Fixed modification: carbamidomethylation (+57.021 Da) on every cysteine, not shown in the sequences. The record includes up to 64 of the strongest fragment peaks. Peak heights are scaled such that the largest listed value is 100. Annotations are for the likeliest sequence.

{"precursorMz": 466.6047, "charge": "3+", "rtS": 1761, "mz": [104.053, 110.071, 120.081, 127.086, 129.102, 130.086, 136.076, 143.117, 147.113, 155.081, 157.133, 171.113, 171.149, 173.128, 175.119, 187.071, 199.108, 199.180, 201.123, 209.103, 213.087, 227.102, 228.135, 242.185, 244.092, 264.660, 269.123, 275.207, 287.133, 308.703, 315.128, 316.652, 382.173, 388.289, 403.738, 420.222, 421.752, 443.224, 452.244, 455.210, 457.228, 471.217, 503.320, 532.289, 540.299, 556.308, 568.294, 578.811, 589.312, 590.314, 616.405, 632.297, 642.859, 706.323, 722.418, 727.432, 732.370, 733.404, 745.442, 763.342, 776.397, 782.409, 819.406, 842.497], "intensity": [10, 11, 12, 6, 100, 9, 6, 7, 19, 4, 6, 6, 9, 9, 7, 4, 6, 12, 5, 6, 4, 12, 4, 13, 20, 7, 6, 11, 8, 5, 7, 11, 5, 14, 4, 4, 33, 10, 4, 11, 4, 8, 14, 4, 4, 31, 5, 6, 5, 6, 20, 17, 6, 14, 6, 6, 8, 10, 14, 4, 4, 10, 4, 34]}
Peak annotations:
mz,ion
129.102,y1-18
130.086,y1-17
147.113,y1
242.185,b2
244.092,int. ADG
275.207,y2
308.703,y5^2+
315.128,int. ADGA
388.289,y3
421.752,y7^2+
455.210,int. PELD
503.320,y4
556.308,b6
568.294,int. PELDI
578.811,y11^2+
616.405,y5
642.859,y12^2+
727.432,y6-18
745.442,y6
782.409,b8
842.497,y7
Best hit: LKADGAPELDIKK - 99%
Elemental formula: C62H108N16O20 | Share of listed intensity explained: 56% | Protein match: Glycine--tRNA ligase (100123216, A0A7M7GBT4) | Taxon: Nasonia vitripennis | Neutral mass: 1396.792 Da

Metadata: The sample material stems from Nasonia vitripennis. The digesting enzyme was trypsin. Acquisition instrument: Q Exactive HF.